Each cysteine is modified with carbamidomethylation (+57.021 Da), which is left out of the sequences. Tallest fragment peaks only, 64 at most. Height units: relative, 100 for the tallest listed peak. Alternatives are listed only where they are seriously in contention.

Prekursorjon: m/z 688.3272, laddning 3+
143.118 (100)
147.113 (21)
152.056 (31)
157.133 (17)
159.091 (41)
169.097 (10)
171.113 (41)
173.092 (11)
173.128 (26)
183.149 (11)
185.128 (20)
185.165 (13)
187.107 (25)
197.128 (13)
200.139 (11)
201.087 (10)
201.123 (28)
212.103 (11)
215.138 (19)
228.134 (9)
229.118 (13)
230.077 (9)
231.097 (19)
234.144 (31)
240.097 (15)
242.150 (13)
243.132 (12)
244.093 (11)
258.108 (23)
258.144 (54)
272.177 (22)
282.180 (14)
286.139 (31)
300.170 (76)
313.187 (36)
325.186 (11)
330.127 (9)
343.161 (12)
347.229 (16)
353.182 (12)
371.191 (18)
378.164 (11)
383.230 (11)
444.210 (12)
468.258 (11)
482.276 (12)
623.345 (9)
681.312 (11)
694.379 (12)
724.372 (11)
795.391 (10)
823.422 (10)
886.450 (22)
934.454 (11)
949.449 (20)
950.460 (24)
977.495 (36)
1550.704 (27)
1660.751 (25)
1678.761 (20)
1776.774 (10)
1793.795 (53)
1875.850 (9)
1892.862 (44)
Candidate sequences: no peptide assigned
Neutral mass: 2061.960 Da

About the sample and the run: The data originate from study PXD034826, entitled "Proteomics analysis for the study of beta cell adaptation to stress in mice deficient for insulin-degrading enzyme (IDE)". Species of origin: Mus musculus. Sample details: strain: NOD; material: pancreatic islets. The digesting enzyme was trypsin. Mass spectrometer: timsTOF. Where isotope peaks gave a fragment's charge, it was converted to its singly charged m/z.